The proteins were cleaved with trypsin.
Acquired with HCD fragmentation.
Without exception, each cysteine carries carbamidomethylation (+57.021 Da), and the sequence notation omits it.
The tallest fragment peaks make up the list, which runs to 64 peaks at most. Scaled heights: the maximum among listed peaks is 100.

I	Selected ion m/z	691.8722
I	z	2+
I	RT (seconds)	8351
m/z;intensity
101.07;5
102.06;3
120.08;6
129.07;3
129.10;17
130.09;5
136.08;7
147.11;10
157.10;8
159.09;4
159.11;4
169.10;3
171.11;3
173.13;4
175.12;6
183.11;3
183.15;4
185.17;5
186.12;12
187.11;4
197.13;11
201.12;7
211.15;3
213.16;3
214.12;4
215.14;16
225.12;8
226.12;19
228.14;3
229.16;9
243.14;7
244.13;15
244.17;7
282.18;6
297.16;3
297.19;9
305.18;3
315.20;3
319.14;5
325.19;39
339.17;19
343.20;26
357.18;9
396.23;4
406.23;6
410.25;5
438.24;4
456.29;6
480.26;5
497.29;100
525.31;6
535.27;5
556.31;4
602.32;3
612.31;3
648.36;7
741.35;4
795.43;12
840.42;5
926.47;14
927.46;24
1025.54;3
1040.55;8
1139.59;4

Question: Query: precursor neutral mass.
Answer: M = (m/z − 1.00728) × 2 = 1381.730 Da.

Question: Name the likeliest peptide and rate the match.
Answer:
  [Carbamyl]-LSVISVEDPPQR, 99%

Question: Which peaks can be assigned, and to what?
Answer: {"101.07": "imm Q", "102.06": "imm E", "129.10": "a1+", "157.10": "b1+", "159.11": "internal SV-CO", "169.10": "internal SV-H2O", "173.13": "internal IS-CO", "175.12": "y1+", "183.11": "internal IS-H2O", "185.17": "internal VI-CO", "187.11": "internal SV", "201.12": "internal IS", "213.16": "internal VI", "226.12": "b2-H2O+", "244.13": "b2+", "315.20": "a3+", "325.19": "b3-H2O+", "343.20": "b3+", "480.26": "y4-NH3+", "497.29": "y4+", "525.31": "b5-H2O+", "612.31": "y5+", "741.35": "y6+", "840.42": "y7+", "927.46": "y8+", "1040.55": "y9+"}

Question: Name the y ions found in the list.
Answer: y1, y4, y5, y6, y7, y8 and y9.

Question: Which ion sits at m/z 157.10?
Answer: That peak, m/z 157.10, is b1+: the first residue (L), charge 1+.

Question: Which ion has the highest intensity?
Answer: That peak, m/z 497.29, is y4+: the last 4 residues (PPQR), charge 1+.